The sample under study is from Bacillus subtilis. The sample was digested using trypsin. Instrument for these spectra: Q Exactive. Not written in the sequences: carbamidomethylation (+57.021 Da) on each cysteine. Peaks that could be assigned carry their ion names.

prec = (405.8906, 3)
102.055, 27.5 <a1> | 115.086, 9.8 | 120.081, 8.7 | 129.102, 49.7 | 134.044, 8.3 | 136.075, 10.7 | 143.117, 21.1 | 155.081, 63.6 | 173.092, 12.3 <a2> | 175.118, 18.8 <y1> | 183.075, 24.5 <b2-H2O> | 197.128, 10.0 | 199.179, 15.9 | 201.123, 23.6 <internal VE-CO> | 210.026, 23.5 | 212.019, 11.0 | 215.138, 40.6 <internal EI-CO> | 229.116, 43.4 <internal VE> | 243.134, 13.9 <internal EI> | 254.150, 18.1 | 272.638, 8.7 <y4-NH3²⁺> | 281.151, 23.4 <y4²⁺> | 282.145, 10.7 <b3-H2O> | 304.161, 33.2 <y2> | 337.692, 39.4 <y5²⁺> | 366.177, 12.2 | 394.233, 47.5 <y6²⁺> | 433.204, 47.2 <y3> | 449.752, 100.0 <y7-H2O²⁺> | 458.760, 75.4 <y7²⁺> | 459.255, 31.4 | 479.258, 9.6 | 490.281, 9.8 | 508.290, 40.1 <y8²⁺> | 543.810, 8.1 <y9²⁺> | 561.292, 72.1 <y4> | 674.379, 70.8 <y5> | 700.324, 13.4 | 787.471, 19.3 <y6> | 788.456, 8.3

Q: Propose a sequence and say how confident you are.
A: EAVEILKEER
Assignment confidence: 99%

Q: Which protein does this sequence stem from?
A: Protein CotJC (cotJC, Q45538), residues 174 to 183.

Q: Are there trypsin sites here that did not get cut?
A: 1 skipped, after K7.

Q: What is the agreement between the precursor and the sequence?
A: The theoretical value, m/z 405.8908, yields a relative error of -0.6 ppm.